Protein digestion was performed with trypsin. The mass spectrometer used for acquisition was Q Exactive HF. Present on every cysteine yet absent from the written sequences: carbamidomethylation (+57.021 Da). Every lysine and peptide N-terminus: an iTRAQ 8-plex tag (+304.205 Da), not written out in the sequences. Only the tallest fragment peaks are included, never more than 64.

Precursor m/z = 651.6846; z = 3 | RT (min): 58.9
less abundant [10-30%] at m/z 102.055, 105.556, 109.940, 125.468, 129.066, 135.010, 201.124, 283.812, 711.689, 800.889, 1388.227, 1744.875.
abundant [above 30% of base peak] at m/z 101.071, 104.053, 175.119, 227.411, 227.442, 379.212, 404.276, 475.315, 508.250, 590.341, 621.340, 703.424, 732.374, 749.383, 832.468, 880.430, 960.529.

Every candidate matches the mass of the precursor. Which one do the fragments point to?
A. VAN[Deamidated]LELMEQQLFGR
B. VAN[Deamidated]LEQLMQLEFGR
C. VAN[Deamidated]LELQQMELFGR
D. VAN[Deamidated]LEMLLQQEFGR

Pick B, VAN[Deamidated]LEQLMQLEFGR.

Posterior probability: 99%
Ion assignments: imm(Q) = 101.071; imm(E) = 102.055; imm(M) = 104.053; y1+ = 175.119; y3+ = 379.212; b1+ = 404.276; b2+ = 475.315; y4+ = 508.250; b3+ = 590.341; y5+ = 621.340; b4+ = 703.424; y6-NH3+ = 732.374; y6+ = 749.383; b5+ = 832.468; y7+ = 880.430; b6+ = 960.529